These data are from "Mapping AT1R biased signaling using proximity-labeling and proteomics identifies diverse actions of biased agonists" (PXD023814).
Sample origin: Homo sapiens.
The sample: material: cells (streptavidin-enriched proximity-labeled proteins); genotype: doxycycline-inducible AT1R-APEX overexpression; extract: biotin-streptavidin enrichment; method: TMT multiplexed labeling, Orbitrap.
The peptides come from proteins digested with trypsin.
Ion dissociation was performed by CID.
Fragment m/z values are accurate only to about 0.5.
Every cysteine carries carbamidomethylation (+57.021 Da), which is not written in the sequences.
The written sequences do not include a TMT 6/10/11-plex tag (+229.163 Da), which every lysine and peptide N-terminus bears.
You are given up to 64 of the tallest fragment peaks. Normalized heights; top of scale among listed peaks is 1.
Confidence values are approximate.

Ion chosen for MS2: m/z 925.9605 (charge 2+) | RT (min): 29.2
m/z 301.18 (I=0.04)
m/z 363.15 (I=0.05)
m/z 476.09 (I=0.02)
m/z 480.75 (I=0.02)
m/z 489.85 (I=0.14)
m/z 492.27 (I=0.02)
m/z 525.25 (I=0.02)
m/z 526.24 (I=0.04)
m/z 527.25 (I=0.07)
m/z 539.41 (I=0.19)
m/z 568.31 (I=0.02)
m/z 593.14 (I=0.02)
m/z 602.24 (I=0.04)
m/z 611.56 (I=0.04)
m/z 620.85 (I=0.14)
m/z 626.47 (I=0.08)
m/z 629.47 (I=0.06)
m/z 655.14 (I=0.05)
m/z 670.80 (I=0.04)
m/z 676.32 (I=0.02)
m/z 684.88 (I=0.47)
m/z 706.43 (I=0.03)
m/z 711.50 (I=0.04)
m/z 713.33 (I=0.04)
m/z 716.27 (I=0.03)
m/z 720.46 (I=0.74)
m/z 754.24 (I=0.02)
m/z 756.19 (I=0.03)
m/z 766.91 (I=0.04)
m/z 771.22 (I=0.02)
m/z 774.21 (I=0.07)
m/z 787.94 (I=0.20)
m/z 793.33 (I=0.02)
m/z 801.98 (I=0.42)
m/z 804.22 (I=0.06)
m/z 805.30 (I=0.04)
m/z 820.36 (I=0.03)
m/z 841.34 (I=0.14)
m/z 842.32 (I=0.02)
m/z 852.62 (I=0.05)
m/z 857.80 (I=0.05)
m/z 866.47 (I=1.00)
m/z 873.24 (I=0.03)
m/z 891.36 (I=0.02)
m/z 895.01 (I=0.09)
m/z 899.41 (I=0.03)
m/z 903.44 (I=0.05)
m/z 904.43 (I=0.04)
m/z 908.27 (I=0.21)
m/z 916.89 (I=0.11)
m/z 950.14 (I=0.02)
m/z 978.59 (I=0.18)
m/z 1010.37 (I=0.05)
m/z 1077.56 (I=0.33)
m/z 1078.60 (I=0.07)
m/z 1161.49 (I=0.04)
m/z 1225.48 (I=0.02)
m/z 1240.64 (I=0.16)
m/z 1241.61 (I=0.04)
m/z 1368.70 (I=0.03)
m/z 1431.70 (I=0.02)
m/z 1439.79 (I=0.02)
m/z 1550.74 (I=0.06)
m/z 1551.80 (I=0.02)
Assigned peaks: 301.18 = b1 | 489.85 = b7++ | 527.25 = b3 | 539.41 = b8++ | 593.14 = y5-H2O | 620.85 = b9++ | 626.47 = b4 | 684.88 = b10++ | 713.33 = b5 | 720.46 = b11++ | 774.21 = y6 | 801.98 = b12++ | 841.34 = b6 | 842.32 = b6 13C | 866.47 = b13++ | 873.24 = y7 | 916.89 = parent-H2O++ | 978.59 = b7 | 1010.37 = y8 | 1077.56 = b8 | 1078.60 = b8 13C | 1225.48 = y10 | 1240.64 = b9 | 1241.61 = b9 13C | 1368.70 = b10 | 1439.79 = b11 | 1550.74 = y13 | 1551.80 = y13 13C
Shortlist:
1. APEVSQHVYQAYET	99%
Modifications: only the fixed ones
Molecular formula: C80[13C]4H124N19[15N]O27
Calculated monoisotopic mass: 1849.9049 Da
Precursor error: +0.8 ppm
From protein: AP-1 complex subunit beta-1 (AP1B1, Q10567)
Neutral mass: 1849.906 Da
Peptide ends: one end was not made by the enzyme
Order taken from the database: P2-E3